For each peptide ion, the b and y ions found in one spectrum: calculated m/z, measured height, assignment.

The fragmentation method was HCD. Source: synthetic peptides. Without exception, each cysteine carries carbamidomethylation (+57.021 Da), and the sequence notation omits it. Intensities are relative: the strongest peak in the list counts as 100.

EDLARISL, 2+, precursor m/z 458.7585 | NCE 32
(132.102,30) <y1>
(219.134,26) <y2>
(245.077,17) <b2>
(332.218,1) <y3>
(336.724,2) <y6++>
(358.161,2) <b3>
(488.319,31) <y4>
(559.356,100) <y5>
(585.299,8) <b5>
(672.440,52) <y6>
(698.383,3) <b6>
(785.415,5) <b7>
(787.467,19) <y7>

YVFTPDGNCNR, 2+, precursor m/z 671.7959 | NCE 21
(263.139,45) <b2>
(410.207,19) <b3>
(416.672,36) <y7++>
(467.196,10) <y8++>
(511.255,34) <b4>
(540.730,33) <y9++>
(590.264,3) <y10++>
(620.257,6) <y5>
(735.284,2) <y6>
(832.337,100) <y7>
(933.384,24) <y8>
(1080.453,38) <y9>

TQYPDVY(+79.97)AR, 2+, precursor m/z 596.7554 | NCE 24
(230.114,75) <b2>
(393.177,27) <b3>
(400.671,10) <y6++>
(482.202,30) <y7++>
(489.186,3) <y3>
(546.232,1) <y8++>
(588.254,7) <y4>
(703.281,7) <y5>
(800.334,100) <y6>
(963.397,49) <y7>

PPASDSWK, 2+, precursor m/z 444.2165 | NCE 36
(147.113,54) <y1>
(195.113,7) <b2>
(266.150,9) <b3>
(333.192,35) <y2>
(395.690,39) <y7++>
(420.224,53) <y3>
(468.209,26) <b5>
(535.251,16) <y4>
(555.241,17) <b6>
(622.283,62) <y5>
(693.320,86) <y6>
(790.373,100) <y7>

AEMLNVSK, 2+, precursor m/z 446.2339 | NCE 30
(147.113,8) <y1>
(201.087,63) <b2>
(234.145,28) <y2>
(332.127,5) <b3>
(333.213,15) <y3>
(346.194,4) <y6++>
(447.256,31) <y4>
(560.340,42) <y5>
(691.381,100) <y6>
(820.423,13) <y7>